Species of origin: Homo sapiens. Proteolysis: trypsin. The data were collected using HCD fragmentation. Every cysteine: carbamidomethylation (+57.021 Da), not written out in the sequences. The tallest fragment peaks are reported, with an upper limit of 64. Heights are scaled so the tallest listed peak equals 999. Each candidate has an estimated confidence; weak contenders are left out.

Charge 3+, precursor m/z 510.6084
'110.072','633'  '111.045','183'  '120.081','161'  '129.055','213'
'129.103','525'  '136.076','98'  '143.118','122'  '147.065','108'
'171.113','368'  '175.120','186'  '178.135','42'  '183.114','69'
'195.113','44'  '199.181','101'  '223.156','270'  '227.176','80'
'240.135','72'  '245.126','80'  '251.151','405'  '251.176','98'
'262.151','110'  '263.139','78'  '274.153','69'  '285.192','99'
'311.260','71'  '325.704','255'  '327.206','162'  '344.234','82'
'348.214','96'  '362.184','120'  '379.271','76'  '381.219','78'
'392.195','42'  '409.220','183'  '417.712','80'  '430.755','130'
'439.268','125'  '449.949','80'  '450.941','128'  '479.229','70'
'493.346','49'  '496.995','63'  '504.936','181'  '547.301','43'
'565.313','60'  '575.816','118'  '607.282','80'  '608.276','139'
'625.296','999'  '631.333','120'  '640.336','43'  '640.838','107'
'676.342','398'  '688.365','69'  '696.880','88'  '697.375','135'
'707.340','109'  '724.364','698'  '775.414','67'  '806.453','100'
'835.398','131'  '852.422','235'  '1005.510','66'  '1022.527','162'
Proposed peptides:
#1 HLEKGLQVDTFSR [99%]
PTMs: none
Precursor error: +2.3 ppm
Matched intensity: 61%
Cleavages seen: 11 of 12
Protein's organism: Homo sapiens
Neutral mass: 1528.803 Da
Explained peaks: 110.072: imm. H | 120.081: imm. F | 143.118: internal-GL-CO | 171.113: internal-GL | 175.120: y1 | 223.156: a2 | 245.126: y2-NH3 | 251.151: b2 | 262.151: y2 | 274.153: b5-H2O^2 | 362.184: b3-H2O | 392.195: y3-NH3 | 409.220: y3 | 417.712: y7-H2O^2 | 504.936: precursor-NH3^3 | 547.301: b5-H2O | 565.313: b5 | 575.816: y10^2 | 607.282: y5-H2O | 625.296: y5 | 631.333: y11-H2O^2 | 640.336: y11^2 | 688.365: y12-NH3^2 | 696.880: y12^2 | 697.375: y12^2 isotope | 707.340: y6-NH3 | 724.364: y6 | 806.453: b7 | 835.398: y7-NH3 | 852.422: y7 | 1005.510: y9-NH3 | 1022.527: y9